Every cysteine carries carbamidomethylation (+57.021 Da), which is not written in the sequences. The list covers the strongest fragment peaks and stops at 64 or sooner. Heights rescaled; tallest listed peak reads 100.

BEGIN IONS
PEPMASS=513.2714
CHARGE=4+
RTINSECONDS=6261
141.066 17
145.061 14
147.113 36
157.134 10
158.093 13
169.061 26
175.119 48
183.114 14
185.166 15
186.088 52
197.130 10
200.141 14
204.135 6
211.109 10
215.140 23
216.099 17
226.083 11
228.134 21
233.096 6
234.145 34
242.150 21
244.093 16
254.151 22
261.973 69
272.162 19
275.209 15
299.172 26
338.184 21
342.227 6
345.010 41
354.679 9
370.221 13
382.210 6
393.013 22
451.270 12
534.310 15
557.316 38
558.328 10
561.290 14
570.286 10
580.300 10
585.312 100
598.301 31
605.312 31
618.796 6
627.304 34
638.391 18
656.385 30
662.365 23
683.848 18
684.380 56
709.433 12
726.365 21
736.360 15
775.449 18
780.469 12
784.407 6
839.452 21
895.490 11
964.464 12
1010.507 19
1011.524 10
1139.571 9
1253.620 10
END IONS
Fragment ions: 147.113 y1+ +K, 275.209 y2+ +K, 638.391 y5+ +TYV, 709.433 y6+ +A, 780.469 y7+ +A, 895.490 y8+ +D, 299.172 y8+++, 1010.507 y9+ +D, 1139.571 y10+ +E, 570.286 y10++, 1253.620 y11+ +N, 627.304 y11++, 683.848 y12++ +I, 370.221 b4+, 585.312 b7+ +SGA, 684.380 b8+ +V, 618.796 y11-NH3++, 342.227 a4+, 557.316 a7+, 656.385 a8+, 216.099 int(SGA), 228.134 int(GAV)
Top hit: RGGVSGAVINEDDAATYVKK
Match confidence: near certain, 99%
Modified residues: none
Molecular formula: C87H144N26O31
Precursor mass error: +3.6 ppm
Matched intensity: 39%
Bond coverage: 12 of 19
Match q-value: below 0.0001
From protein: cAMP-dependent protein kinase regulatory subunit (TRIADDRAFT_37279, B3RMG4)
Residues: 98-117

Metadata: Organism(s): Trichoplax sp. H2. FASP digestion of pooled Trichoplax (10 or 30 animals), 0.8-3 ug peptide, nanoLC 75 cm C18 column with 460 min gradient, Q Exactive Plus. Experimental condition: material: whole animals. For digestion, trypsin was used. Fragmentation mode: HCD.